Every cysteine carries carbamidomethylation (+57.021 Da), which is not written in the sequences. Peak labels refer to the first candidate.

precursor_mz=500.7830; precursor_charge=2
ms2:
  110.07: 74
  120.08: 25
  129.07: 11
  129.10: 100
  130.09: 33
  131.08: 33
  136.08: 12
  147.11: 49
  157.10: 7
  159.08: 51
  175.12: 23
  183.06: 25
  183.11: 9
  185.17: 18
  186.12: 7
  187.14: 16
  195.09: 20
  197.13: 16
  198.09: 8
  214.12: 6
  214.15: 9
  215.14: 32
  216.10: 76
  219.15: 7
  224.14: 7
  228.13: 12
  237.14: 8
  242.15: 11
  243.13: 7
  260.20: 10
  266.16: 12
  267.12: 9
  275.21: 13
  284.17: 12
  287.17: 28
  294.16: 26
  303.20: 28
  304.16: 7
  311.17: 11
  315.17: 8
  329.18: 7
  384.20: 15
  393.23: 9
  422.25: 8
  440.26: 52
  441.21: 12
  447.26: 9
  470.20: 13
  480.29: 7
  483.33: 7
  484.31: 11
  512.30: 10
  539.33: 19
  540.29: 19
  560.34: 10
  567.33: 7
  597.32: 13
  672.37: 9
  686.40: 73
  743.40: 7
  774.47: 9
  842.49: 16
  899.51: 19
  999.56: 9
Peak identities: 147.11 y1+, 303.20 y3+, 440.26 y4+, 539.33 y5+, 686.40 y6+, 842.49 y8+, 899.51 y9+, 159.08 b2+, 216.10 b3+, 315.17 b4+, 129.10 y1-H2O+, 130.09 y1-NH3+, 422.25 y4-H2O+, 198.09 b3-H2O+, 131.08 a2+, 287.17 a4+, 157.10 internal-GV, 195.09 internal-HG, 214.12 internal-GGV, 237.14 internal-VH, 294.16 internal-VHG, 304.16 internal-GVF, 384.20 internal-FVH, 393.23 internal-VHGV, 110.07 imm(H), 120.08 imm(F)
First choice: TGGVFVHGVK
Assignment confidence: 99%
Molecular formula: C46H73N13O12
Mass error: +1.3 ppm
Bonds covered: 8 of 9
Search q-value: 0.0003
Measured neutral mass: 999.551 Da
Residues whose order the peaks leave open: G8-V9

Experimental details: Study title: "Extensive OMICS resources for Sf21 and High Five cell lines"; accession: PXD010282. The study covers Spodoptera frugiperda and Trichoplusia ni. Sample conditions: strain: Sf21; material: cells; extract: tryptic peptides, high pH reversed-phase prefractionated; method: MaxQuant Andromeda peak list, HCD FTMS. The sample was digested using trypsin. Peaks come from MaxQuant's processed lists, in which most multiply charged fragments are given as 1+.